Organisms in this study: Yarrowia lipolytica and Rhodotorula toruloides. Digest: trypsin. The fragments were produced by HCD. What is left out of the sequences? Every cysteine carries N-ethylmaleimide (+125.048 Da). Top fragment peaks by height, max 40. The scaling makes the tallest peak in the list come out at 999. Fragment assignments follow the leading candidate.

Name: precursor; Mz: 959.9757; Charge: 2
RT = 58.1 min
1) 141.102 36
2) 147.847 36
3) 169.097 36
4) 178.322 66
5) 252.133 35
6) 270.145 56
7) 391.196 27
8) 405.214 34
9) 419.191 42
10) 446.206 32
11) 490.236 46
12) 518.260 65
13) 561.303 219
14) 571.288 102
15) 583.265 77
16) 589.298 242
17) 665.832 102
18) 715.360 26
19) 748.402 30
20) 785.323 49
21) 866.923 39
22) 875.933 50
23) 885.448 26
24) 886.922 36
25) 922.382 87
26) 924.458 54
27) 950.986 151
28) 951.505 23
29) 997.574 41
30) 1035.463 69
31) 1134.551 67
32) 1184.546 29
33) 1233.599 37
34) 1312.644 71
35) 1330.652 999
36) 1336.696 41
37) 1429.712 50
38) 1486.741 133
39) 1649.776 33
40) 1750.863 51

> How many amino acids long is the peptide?
The peptide has 17 residues.

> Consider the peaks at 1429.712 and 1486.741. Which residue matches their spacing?
Between the peaks lies a gap of 57.029, matching glycine (G), for which the residue mass is 57.021.

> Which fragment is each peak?
446.206 (y3 +CAK) | 583.265 (y4 +H) | 785.323 (y6 +SD) | 922.382 (y7 +H) | 1035.463 (y8 +L) | 1134.551 (y9 +V) | 1233.599 (y10 +V) | 1330.652 (y11 +P) | 665.832 (y11 2+) | 1429.712 (y12 +V) | 715.360 (y12 2+) | 1486.741 (y13 +G) | 1750.863 (y15 +TY) | 875.933 (y15 2+) | 924.458 (y16 2+ +P) | 169.097 (b2 +AP) | 270.145 (b3 +T) | 490.236 (b5 +YG) | 589.298 (b6 +V) | 997.574 (b10) | 1336.696 (b13 +HSD) | 886.922 (b16 2+ +HCA) | 1312.644 (y11-H2O) | 866.923 (y15-H2O 2+) | 252.133 (b3-H2O) | 571.288 (b6-H2O) | 141.102 (a2) | 561.303 (a6) | 950.986 (precursor-H2O 2+) | 419.191 (internal PTYG) | 518.260 (internal PTYGV)

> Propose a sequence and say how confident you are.
APTYGVPVVLHSDHCAK (secure)